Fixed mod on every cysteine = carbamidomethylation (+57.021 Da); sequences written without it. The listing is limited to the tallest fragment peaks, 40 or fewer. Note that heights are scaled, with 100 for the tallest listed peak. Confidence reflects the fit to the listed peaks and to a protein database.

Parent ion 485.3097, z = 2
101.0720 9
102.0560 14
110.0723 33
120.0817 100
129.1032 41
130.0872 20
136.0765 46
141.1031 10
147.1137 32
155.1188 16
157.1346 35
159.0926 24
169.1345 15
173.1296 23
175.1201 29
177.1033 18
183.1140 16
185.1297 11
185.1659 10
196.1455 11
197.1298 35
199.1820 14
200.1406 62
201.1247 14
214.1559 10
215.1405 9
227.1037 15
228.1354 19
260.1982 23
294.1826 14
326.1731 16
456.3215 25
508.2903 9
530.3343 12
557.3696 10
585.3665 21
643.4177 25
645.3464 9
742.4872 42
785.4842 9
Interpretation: NIVILLER (firm, 99%)
Formula: C44H80N12O12
Calculated monoisotopic mass: 968.6019 Da
Explained intensity: 22%
Backbone bonds with an ion: 4 of 7
Organism: Candida albicans
Measured neutral mass: 968.605 Da
Marked peaks: 175.1201 -> y1 | 530.3343 -> y4 | 643.4177 -> y5 | 742.4872 -> y6 | 228.1354 -> b2 | 200.1406 -> a2 | 102.0560 -> imm E

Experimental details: Species of origin: Candida albicans. The sample: material: isolated mitochondria; extract: FASP trypsin digest. For digestion, trypsin was used. Instrument: LTQ Orbitrap Elite; fragmentation: HCD.